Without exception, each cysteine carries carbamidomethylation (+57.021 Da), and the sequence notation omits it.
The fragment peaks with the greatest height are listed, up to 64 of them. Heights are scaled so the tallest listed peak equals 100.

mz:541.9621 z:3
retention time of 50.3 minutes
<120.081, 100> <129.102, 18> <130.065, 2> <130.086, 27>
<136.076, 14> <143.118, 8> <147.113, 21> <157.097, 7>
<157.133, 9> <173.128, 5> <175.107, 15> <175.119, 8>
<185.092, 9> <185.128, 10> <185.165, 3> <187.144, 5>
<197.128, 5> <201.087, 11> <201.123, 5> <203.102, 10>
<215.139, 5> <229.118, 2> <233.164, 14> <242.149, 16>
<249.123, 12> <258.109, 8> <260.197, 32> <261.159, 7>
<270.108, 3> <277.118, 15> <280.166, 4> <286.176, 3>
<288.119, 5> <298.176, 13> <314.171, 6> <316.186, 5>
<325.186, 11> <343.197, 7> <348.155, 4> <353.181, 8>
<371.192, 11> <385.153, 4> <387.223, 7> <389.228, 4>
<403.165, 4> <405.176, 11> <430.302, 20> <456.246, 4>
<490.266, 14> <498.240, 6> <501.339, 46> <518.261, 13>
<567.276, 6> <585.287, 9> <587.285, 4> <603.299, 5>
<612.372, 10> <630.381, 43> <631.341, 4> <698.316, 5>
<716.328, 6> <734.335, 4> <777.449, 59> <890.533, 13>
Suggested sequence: TTLAESMLFEAGIIK (0.99)
Modified residues: none | Chemical formula: C73H122N16O23S | Calculated mass: 1622.8589 Da | Error: +3.4 ppm | Bond coverage: 12 of 14 | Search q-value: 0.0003 | Observed mass: 1622.864 Da | Order taken from the database: E5-S6
Peak labels:
<120.081, 100>[F immonium] <129.102, 18>[y1-H2O] <130.065, 2>[unassigned] <130.086, 27>[y1-NH3]
<136.076, 14>[unassigned] <143.118, 8>[unassigned] <147.113, 21>[y1] <157.097, 7>[unassigned]
<157.133, 9>[int. LA-CO] <173.128, 5>[unassigned] <175.107, 15>[a2] <175.119, 8>[unassigned]
<185.092, 9>[b2-H2O] <185.128, 10>[int. LA] <185.165, 3>[unassigned] <187.144, 5>[y3^2]
<197.128, 5>[int. TL-H2O] <201.087, 11>[int. AE] <201.123, 5>[unassigned] <203.102, 10>[b2]
<215.139, 5>[int. TL] <229.118, 2>[unassigned] <233.164, 14>[int. LF-CO] <242.149, 16>[int. AGI]
<249.123, 12>[int. FE-CO] <258.109, 8>[int. EAG] <260.197, 32>[y2] <261.159, 7>[int. LF]
<270.108, 3>[int. AES-H2O] <277.118, 15>[int. FE] <280.166, 4>[unassigned] <286.176, 3>[int. TLA]
<288.119, 5>[int. AES] <298.176, 13>[b3-H2O] <314.171, 6>[int. LAE] <316.186, 5>[b3]
<325.186, 11>[unassigned] <343.197, 7>[unassigned] <348.155, 4>[int. FEA] <353.181, 8>[unassigned]
<371.192, 11>[int. EAGI] <385.153, 4>[unassigned] <387.223, 7>[b4] <389.228, 4>[y7^2]
<403.165, 4>[unassigned] <405.176, 11>[int. FEAG] <430.302, 20>[y4] <456.246, 4>[unassigned]
<490.266, 14>[unassigned] <498.240, 6>[unassigned] <501.339, 46>[y5] <518.261, 13>[unassigned]
<567.276, 6>[unassigned] <585.287, 9>[b6-H2O] <587.285, 4>[unassigned] <603.299, 5>[b6]
<612.372, 10>[y6-H2O] <630.381, 43>[y6] <631.341, 4>[unassigned] <698.316, 5>[unassigned]
<716.328, 6>[b7-H2O] <734.335, 4>[b7] <777.449, 59>[y7] <890.533, 13>[y8]

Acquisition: The digest was prepared with trypsin. Mass spectrometer Q Exactive, fragmentation HCD.